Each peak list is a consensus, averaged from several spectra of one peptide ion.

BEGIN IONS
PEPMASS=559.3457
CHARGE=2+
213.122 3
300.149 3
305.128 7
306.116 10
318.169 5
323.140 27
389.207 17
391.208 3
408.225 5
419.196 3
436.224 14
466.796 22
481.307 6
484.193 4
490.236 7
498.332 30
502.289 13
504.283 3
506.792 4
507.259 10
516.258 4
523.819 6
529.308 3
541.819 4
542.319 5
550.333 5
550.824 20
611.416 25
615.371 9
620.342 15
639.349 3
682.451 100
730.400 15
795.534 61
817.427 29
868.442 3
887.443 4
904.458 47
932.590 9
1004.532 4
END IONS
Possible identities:
1. ANHLAIPILR (almost certain, 99%)
Molecular formula: C51H88N16O12
Calculated monoisotopic mass: 1116.6768 Da
Share of listed intensity explained: 67%
Cleavages seen: 6 of 9
Residues the ladder does not order: P7-R10
Annotation:
y4: 498.332
y5: 611.416
y6: 682.451
y7: 795.534
y8: 932.590
y8^2: 466.796
y9^2: 523.819
b3: 323.140
b4: 436.224
b5: 507.259
b6: 620.342
y4-NH3: 481.307
b3-H2O: 305.128
b3-NH3: 306.116
b4-NH3: 419.196
b5-NH3: 490.236
a4: 408.225
prec-H2O^2: 550.333
prec-NH3^2: 550.824

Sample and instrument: Sampled organism(s): Zea mays. Fragmentation mode: CID.